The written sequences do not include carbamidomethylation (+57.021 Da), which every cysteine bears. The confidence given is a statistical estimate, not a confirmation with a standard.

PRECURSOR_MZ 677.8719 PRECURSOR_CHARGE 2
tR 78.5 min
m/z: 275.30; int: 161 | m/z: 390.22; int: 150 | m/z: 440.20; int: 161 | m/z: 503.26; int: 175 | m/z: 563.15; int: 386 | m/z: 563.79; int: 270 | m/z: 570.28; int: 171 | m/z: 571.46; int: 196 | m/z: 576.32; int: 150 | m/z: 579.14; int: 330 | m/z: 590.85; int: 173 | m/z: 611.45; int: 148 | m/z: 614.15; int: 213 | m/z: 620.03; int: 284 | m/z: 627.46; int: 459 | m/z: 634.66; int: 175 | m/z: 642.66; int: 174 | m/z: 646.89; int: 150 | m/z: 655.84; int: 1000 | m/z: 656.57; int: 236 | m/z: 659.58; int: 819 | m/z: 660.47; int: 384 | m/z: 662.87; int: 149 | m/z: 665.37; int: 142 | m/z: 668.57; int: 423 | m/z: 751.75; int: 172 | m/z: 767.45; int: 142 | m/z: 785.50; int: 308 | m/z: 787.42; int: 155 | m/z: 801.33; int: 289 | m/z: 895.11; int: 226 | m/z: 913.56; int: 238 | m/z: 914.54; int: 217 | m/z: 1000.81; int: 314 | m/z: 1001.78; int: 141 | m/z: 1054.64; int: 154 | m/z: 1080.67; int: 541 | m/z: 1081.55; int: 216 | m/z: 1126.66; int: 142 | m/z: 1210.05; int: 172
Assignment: TPGVSQGPQIDKK
Match probability: 0.99
Molecular formula: C58H99N17O20
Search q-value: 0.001
From protein: aldehyde dehydrogenase (NAD(+)) (ALDH1A1, A0A8C0RUB5)
Residues: 337-349
Taxon: Canis lupus
Observed mass: 1353.729 Da
Specificity: one end was not made by the enzyme
Ions assigned: {"b11": 1080.67, "b7 or y12²⁺": 627.46, "parent-H2O²⁺": 668.57, "y11²⁺": 579.14, "y9": 1000.81, "y7": 785.50, "y8": 913.56, "b11 iso1": 1081.55, "y4": 503.26, "b6": 570.28, "y2": 275.30, "y3": 390.22, "y7-H2O": 767.45, "y9 iso1": 1001.78}

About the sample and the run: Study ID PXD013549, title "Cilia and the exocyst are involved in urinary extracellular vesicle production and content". This one is from Canis lupus familiaris. Conditions of this sample: strain: MDCK; material: extracellular vesicles from conditioned medium; medium: MEM with 5% exosome-depleted FBS; extract: ultracentrifugation pellet, tryptic digest. The sample was digested using trypsin. What were the spectra measured on? LTQ Orbitrap Elite. MS2 resolution: low (0.5 m/z tolerance).